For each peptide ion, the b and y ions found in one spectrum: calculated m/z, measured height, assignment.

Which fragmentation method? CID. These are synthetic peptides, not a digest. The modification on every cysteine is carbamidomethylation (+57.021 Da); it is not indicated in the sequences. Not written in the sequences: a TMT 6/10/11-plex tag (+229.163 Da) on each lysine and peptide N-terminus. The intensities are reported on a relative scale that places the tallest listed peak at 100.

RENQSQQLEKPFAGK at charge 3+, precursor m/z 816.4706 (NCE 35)
376.276 10 y1+
386.271 7 b1+
433.297 13 y2+
504.334 12 y3+
515.314 3 b2+
550.786 8 b7++
553.360 62 y6++
607.328 10 b8++
617.882 8 y7++
629.357 3 b3+
651.403 10 y4+
671.849 17 b9++
674.424 12 y8++
738.453 10 y9++
748.456 78 y5+
757.415 7 b4+
802.482 33 y10++
844.447 2 b5+
845.998 7 y11++
850.478 100 b10++
899.005 8 b11++
910.028 5 y12++
967.049 12 y13++
972.506 17 b6+
1008.057 15 b13++
1031.570 13 y14++
1036.568 10 b14++
1100.565 7 b7+
1105.713 7 y6+
1213.649 5 b8+
1234.756 3 y7+
1342.691 22 b9+
1347.840 2 y8+
1475.899 5 y9+
1699.949 2 b10+

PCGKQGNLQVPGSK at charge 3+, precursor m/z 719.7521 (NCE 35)
309.195 2 y4++
376.276 4 y1+
451.270 2 b4++
463.308 4 y2+
487.254 2 b2+
515.299 3 b5++
520.329 7 y3+
544.275 3 b3+
600.832 19 b7++
617.382 100 y4+
657.374 25 b8++
721.403 12 b9++
770.937 58 b10++
836.001 3 y12++
844.509 4 y6+
891.490 2 b13++
901.533 1 b4+
916.017 2 y13++
957.593 2 y7+
1128.657 2 y9+
1313.740 1 b8+
1441.799 1 b9+
1540.867 3 b10+

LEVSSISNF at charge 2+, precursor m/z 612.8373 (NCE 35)
280.129 19 y2+
343.254 6 b1+
367.161 30 y3+
472.297 13 b2+
480.245 18 y4+
567.277 31 y5+
571.365 38 b3+
654.309 10 y6+
658.397 13 b4+
745.429 32 b5+
753.378 7 y7+
858.513 100 b6+
882.420 4 y8+
945.545 35 b7+
1059.588 12 b8+

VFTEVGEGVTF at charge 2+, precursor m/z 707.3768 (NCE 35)
267.134 42 y2+
329.239 3 b1+
423.224 5 y4+
476.307 3 b2+
552.266 2 y5+
577.355 3 b3+
609.288 21 y6+
805.466 31 b5+
837.399 2 y8+
862.487 5 b6+
991.530 21 b7+
1048.551 16 b8+
1085.515 3 y10+
1147.620 100 b9+

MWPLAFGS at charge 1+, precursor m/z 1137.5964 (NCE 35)
361.211 9 b1+
547.290 48 b2+
591.314 9 y6+
644.343 6 b3+
757.427 30 b4+
777.393 18 y7+
828.464 61 b5+
975.532 61 b6+
1032.554 100 b7+

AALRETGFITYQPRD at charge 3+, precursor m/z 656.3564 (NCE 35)
290.146 2 y2+
301.207 5 b1+
321.218 11 b4++
372.244 7 b2+
385.740 11 b5++
387.199 9 y3+
390.188 9 y6++
436.264 5 b6++
464.774 7 b7++
485.328 7 b3+
515.257 11 y4+
520.264 2 y8++
538.309 18 b8++
548.775 9 y9++
594.851 18 b9++
599.299 20 y10++
641.430 9 b4+
645.374 29 b10++
678.321 13 y5+
726.906 20 b11++
741.870 4 y12++
779.368 38 y6+
790.935 100 b12++
798.412 5 y13++
833.931 5 y14++
839.462 7 b13++
892.452 16 y7+
928.541 2 b7+
1039.521 5 y8+
1075.610 2 b8+
1096.542 5 y9+
1188.694 2 b9+
1197.590 5 y10+
1326.632 4 y11+
1452.805 2 b11+

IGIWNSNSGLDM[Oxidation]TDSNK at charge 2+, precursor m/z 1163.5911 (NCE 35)
400.276 12 b2+
513.360 25 b3+
577.351 100 y3+
813.482 12 b5+
814.375 12 y13++
940.461 50 y6+
992.468 12 y16++
1101.589 12 b8+
1271.695 12 b10+
1386.721 38 b11+
1749.832 12 b14+

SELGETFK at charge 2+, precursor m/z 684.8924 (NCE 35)
317.202 20 b1+
376.276 39 y1+
377.221 6 y4++
446.245 91 b2+
523.344 41 y2+
526.795 2 y7++
559.329 57 b3+
616.350 28 b4+
624.392 90 y3+
745.393 65 b5+
753.434 17 y4+
810.456 100 y5+
846.441 27 b6+
923.540 77 y6+
993.509 22 b7+
1052.583 25 y7+

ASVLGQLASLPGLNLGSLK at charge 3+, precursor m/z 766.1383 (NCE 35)
376.276 96 y1+
430.774 2 y6++
487.308 6 b3+
489.360 26 y2+
515.827 2 y8++
564.353 65 y9++
576.392 100 y3+
600.392 12 b4+
620.895 24 y10++
633.413 56 y4+
657.413 6 b5+
664.411 2 y11++
699.930 15 y12++
746.497 17 y5+
756.472 64 y13++
785.472 29 b6+
820.501 3 y14++
849.012 7 y15++
860.540 43 y6+
898.556 12 b7+
905.554 4 y16++
969.593 15 b8+
973.624 7 y7+
1030.646 3 y8+
1056.625 22 b9+
1127.699 89 y9+
1169.709 60 b10+
1327.815 2 y11+
1436.867 1 b13+

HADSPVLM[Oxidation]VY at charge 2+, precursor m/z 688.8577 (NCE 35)
281.150 1 y2+
418.727 3 b6++
428.185 4 y3+
475.269 15 b7++
541.269 6 y4+
548.787 100 b8++
553.293 3 b3+
598.321 47 b9++
640.325 5 b4+
737.390 3 y6+
824.422 1 y7+
836.446 13 b6+
949.530 12 b7+
1096.566 4 b8+